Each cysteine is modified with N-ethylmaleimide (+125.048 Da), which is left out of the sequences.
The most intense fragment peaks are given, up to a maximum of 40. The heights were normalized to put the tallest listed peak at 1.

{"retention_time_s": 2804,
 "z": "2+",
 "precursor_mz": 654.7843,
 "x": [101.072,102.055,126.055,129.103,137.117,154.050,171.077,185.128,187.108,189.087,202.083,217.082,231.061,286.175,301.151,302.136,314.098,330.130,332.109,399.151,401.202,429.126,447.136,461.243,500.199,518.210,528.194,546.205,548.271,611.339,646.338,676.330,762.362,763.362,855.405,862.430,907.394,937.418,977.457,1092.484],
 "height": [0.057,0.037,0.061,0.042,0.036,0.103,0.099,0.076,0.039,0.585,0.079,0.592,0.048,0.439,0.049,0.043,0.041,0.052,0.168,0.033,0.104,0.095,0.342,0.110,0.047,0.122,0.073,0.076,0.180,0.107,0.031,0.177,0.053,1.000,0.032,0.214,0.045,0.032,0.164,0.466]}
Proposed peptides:
1. SEDDVSQFDTR[Label:13C(6)15N(4)] | 99%
Mods: a heavy SILAC label on R11
Elemental formula: C46[13C]6H79N11[15N]4O24
Calculated monoisotopic mass: 1307.5505 Da
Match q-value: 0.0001
Protein match: Ribosomal protein S6 kinase (S6k, P91656)
Position in protein: 361-371
Precursor neutral mass: 1307.554 Da
Peaks accounted for: imm(Q) (101.072); imm(E) (102.055); y1 (185.128); internal VS (187.108); a2 (189.087); b2 (217.082); internal DD (231.061); y2 (286.175); internal DVS (302.136); b3-18 (314.098); internal DDV (330.130); b3 (332.109); y3 (401.202); b4-18 (429.126); b4 (447.136); a5 (518.210); b5-18 (528.194); b5 (546.205); y4 (548.271); y5 (676.330); y6 (763.362); y7 (862.430); y8 (977.457); y9 (1092.484)

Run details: The sample comes from Drosophila melanogaster. Recorded for this sample: strain: S2R+; material: cells; silac mix: Hakai knockdown (heavy) vs lacZ control knockdown (light), forward. Enzymatic digestion was performed using trypsin. These are HCD spectra acquired on Q Exactive Plus.